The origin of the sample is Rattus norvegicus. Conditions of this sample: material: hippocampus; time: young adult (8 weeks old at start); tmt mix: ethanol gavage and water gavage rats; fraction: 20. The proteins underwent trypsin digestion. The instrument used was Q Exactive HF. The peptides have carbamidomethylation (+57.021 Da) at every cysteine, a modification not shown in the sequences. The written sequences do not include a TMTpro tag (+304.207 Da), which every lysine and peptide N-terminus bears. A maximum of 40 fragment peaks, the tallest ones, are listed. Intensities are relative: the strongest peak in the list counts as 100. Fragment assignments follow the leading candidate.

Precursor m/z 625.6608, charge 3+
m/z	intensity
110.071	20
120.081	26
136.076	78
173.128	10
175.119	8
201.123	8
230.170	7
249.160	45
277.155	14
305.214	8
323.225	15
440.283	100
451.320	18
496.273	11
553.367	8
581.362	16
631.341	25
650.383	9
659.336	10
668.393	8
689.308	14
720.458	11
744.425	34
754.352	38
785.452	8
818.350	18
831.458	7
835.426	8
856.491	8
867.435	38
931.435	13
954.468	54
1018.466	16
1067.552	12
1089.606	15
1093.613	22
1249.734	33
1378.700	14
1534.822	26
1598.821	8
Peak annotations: y1 +R at 175.119 | y5 at 689.308 | y6 +E at 818.350 | y7 +L at 931.435 | y8 +S at 1018.466 | b2 +IY at 581.362 | b3 +Y at 744.425 | y6-CH4SO at 754.352 | y7-CH4SO at 867.435 | y8-CH4SO at 954.468 | y9-CH4SO at 1067.552 | a2 at 553.367 | immonium F at 120.081 | immonium Y at 136.076 | intact tag at 305.214
Possible sequences:
- IYYLSLEFYM[Oxidation]GR (confident, 99%)
Modifications: oxidation on M10; Mass error: -0.2 ppm; Bonds covered: 7 of 11; Precursor neutral mass: 1873.961 Da